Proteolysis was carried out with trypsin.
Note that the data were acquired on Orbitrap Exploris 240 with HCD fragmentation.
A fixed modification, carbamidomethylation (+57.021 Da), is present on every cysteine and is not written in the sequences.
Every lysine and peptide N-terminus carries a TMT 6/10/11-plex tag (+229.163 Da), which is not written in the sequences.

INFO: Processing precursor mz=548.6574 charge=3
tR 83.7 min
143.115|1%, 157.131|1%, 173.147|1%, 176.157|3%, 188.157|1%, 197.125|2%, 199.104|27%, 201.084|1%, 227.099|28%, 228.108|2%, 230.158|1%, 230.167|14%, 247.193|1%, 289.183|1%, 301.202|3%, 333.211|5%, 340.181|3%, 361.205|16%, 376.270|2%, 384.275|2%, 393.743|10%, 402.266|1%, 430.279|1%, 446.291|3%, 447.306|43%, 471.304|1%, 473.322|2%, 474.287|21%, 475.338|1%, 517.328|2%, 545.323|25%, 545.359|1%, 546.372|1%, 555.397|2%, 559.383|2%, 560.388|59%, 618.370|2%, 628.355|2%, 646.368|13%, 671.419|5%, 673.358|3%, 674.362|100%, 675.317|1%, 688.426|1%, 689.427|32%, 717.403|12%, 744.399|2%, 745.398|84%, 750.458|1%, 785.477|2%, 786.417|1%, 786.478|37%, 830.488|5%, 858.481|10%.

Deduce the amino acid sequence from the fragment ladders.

The uncharged mass of the precursor at m/z 548.6574 (3+) is 1642.950 Da.

y ladder as read from the C-terminus, with water plus a proton (19.018) as the base:
y2 447.306: +428.288 = a gap, perhaps A + K(+229.16)
y3 560.388: +113.082 = L/I
y4 689.427: +129.039 = E
y5 786.478: +97.051 = P
Intact peptide (MH+) less the final y ion: 857.48 = an open gap

b ions in order from the N-terminus, measured from a proton (1.007):
b1 361.205: +360.198 = M with the terminal +229.16
b2 474.287: +113.082 = L/I
b3 545.323: +71.036 = A
b4 674.362: +129.039 = E
b5 745.398: +71.036 = A
b6 858.481: +113.083 = L/I

The steps fix MLAEALPEL[428.288 Da], where a mass stands for residues that they leave open. Leu and Ile weigh the same, so both are written L.

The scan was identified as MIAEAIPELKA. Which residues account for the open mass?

428.288 = K[TMT6plex]A (calculated 428.295)
Whole peptide: calculated 1642.973 Da, measured 1642.950.

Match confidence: firm
Ion assignments: 447.306 y2, 560.388 y3, 689.427 y4, 786.478 y5, 393.743 y5 2+, 361.205 b1, 474.287 b2, 545.323 b3, 674.362 b4, 745.398 b5, 858.481 b6, 430.279 y2-NH3, 671.419 y4-H2O, 333.211 a1, 446.291 a2, 517.328 a3, 646.368 a4, 717.403 a5, 830.488 a6, 199.104 int PE-CO, 201.084 int AE, 227.099 int PE, 340.181 int IPE, 230.167 cleaved tag